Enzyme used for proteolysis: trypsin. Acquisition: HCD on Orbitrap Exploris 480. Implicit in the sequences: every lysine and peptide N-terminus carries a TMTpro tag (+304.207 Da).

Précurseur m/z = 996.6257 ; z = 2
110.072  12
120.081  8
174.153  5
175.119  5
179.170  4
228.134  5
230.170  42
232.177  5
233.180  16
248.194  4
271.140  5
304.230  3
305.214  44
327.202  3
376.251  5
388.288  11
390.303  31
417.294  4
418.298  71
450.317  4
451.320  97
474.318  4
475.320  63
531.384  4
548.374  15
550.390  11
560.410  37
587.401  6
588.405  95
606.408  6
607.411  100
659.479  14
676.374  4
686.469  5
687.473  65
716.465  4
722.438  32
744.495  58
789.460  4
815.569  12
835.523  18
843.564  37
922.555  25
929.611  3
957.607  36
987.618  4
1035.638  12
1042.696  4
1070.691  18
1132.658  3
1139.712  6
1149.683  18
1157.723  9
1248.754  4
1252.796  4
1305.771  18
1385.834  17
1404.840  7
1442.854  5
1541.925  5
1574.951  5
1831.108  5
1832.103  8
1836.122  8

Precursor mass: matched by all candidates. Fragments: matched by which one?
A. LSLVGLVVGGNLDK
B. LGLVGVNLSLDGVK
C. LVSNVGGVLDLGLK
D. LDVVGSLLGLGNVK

B, LGLVGVNLSLDGVK. The b and y ions that match come to 4 for A, 24 for B, 4 for C and 6 for D.

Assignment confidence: 99%
Fragment assignments: int. NL at 228.134 | int. GVN at 271.140 | cleaved tag at 305.214 | int. VNL at 327.202 | a1 at 390.303 | b1 at 418.298 | y1 at 451.320 | b2 at 475.320 | y2 at 550.390 | a3 at 560.410 | b3 at 588.405 | y3 at 607.411 | a4 at 659.479 | b4 at 687.473 | y4 at 722.438 | b5 at 744.495 | a6 at 815.569 | y5 at 835.523 | b6 at 843.564 | y6 at 922.555 | a7 at 929.611 | b7 at 957.607 | prec-H2O 2+ at 987.618 | y7 at 1035.638 | a8 at 1042.696 | b8 at 1070.691 | y8-NH3 at 1132.658 | b9-H2O at 1139.712 | y8 at 1149.683 | b9 at 1157.723 | y9 at 1248.754 | b10-H2O at 1252.796 | y10 at 1305.771 | b11 at 1385.834 | y11 at 1404.840 | b12 at 1442.854 | b13 at 1541.925 | y13 at 1574.951